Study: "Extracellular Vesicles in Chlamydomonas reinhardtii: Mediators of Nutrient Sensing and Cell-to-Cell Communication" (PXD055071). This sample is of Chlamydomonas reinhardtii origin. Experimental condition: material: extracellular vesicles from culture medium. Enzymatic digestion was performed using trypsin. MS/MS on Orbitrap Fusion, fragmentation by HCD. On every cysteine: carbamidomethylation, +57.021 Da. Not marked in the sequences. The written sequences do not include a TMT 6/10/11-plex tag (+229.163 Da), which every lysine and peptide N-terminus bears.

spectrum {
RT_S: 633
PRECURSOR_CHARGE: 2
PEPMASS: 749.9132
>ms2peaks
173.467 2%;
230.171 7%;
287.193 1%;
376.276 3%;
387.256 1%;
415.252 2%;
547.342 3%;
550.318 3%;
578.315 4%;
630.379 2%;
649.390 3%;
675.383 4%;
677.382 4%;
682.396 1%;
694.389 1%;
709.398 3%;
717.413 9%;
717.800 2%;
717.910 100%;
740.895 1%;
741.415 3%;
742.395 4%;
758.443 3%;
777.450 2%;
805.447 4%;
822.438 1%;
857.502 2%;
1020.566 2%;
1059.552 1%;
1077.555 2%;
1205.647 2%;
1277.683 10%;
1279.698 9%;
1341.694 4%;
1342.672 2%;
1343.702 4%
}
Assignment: GGAYVQM(ox)GNK (confidence 0.90)
Mods: oxidation on M7
Formula: C59[13C]8H109N15[15N]2O19S
Calculated mass: 1497.8015 Da
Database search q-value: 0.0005
Protein: Disease resistance R13L4/SHOC-2-like LRR domain-containing protein (CHLRE_12g503600v5, A0A2K3D326)
Measured neutral mass: 1497.812 Da
Assigned peaks: {"y1": 376.276, "y3": 547.342, "y5": 822.438, "b1": 287.193, "b3": 415.252, "b4": 578.315, "b5": 677.382, "b6": 805.447, "y4-CH4SO": 630.379, "y5-CH4SO": 758.443, "y6-CH4SO": 857.502, "y7-CH4SO": 1020.566, "b9-CH4SO": 1059.552, "a3": 387.256, "a4": 550.318, "a5": 649.390, "a6": 777.450, "parent-CH4SO^2": 717.910, "intact tag": 230.171}